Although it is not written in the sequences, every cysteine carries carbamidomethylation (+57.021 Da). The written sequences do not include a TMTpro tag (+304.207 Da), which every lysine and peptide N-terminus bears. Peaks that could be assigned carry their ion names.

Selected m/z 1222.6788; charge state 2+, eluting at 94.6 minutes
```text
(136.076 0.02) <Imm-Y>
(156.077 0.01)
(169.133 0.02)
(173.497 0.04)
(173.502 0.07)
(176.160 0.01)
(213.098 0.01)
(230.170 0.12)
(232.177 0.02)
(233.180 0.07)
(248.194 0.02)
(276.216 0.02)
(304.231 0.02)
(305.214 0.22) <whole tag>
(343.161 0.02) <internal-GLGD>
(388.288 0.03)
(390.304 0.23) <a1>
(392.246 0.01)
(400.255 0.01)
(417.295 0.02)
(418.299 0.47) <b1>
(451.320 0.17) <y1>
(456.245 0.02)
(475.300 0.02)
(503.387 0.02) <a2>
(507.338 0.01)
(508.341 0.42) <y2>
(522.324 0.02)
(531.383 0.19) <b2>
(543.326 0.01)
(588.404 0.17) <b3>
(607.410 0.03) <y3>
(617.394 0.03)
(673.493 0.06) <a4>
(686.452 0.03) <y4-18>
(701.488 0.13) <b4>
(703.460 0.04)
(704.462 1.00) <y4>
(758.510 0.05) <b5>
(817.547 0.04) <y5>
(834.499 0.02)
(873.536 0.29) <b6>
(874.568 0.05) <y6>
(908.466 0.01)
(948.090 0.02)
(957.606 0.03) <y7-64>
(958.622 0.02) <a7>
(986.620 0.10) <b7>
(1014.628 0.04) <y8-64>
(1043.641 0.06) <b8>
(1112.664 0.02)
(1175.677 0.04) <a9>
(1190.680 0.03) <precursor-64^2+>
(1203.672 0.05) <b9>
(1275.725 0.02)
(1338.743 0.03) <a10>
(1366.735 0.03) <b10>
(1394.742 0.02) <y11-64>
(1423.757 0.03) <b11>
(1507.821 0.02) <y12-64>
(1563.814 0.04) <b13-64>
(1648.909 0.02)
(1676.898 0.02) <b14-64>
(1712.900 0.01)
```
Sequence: ILGLGDLGCYGM(+15.99)GIPVGK
Chance of being right: 99%
PTMs: oxidation on M12; Formula: C97[13C]14H184N22[15N]4O30S2; Calculated mass: 2443.3464 Da; Mass error: -1.4 ppm; Explained intensity: 84%; Order taken from the database: none

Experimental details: Sample: Rattus norvegicus. Sample details: material: whole brain. Digest: trypsin. Run on Orbitrap Fusion, fragmented with HCD.